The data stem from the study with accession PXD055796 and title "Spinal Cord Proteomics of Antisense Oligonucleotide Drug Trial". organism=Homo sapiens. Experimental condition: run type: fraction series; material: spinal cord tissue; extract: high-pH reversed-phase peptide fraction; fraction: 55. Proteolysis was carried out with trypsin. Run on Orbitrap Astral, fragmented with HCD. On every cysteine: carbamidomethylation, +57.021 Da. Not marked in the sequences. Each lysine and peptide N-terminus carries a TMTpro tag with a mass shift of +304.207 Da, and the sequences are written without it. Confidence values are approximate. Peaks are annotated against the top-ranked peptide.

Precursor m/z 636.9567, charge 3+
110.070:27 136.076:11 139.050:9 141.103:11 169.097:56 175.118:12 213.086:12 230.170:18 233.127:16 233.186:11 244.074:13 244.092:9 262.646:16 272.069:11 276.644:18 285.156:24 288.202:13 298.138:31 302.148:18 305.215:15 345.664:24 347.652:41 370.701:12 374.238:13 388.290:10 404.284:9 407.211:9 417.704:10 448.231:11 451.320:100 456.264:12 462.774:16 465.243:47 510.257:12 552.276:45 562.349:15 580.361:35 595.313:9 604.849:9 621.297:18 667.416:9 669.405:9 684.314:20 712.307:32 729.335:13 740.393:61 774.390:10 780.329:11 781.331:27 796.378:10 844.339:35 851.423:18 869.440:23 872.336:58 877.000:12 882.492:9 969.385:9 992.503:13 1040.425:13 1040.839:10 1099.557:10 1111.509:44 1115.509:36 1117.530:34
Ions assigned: 451.320 y1, 580.361 y2, 740.393 y3, 370.701 y3(2+), 869.440 y4, 465.243 b1, 552.276 b2, 712.307 b3, 872.336 b4, 969.385 b5, 1040.425 b6, 562.349 y2-18, 851.423 y4-18, 510.257 y6-18(2+), 684.314 a3, 844.339 a4, 298.138 int. PAE, 305.215 intact tag
Likeliest peptide: CSCCPAECEK (secure, 99%)
Formula: C63[13C]14H127N17[15N]4O26S4
Monoisotopic mass: 1907.8495 Da
Mass error: -0.6 ppm
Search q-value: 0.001
Species: Homo sapiens
Precursor neutral mass: 1907.848 Da
Specificity: one end was not made by the enzyme